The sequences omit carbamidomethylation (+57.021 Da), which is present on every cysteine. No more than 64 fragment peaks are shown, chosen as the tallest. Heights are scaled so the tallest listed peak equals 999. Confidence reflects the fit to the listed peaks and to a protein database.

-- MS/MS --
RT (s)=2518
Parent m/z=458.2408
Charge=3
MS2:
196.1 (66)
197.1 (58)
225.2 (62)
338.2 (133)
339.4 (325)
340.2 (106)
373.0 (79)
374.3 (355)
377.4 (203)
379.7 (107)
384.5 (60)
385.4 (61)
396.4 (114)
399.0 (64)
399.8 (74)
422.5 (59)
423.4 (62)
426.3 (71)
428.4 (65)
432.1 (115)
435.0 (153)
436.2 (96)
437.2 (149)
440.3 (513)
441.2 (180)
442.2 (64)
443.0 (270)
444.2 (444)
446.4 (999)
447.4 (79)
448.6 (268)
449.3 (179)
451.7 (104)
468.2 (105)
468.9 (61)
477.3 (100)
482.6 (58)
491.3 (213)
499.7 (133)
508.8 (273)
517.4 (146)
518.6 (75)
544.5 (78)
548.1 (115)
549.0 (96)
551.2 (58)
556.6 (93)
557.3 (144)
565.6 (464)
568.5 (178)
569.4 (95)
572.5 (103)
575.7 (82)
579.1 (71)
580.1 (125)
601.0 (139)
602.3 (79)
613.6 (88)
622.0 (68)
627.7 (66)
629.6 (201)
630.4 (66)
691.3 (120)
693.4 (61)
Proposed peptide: ELNEERDILNK
Match probability: 99%
Other candidates: none found
Mods: none | Bond coverage: 5 of 10 | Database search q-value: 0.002 | Order not fixed by the main ion series: E1-L2, D7-I8, L9-K11
Peaks accounted for: 374.3 y3, 602.3 y5, 379.7 y6(2+), 508.8 y8(2+), 565.6 y9(2+), 225.2 b2-H2O, 468.2 b4-H2O

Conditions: Derived from Staphylococcus aureus subsp. aureus str. Newman. Experimental condition: strain: Newman; material: cells; medium: chemically defined medium without methionine; treatment: methionine addition after methionine deprivation; dose: 10 mM methionine; time: 60 min after methionine addition; method: Orbitrap Elite, label-free. Peptides were produced with trypsin as the protease. Fragmentation | CID. The fragment scans are low resolution (about ±0.5 m/z).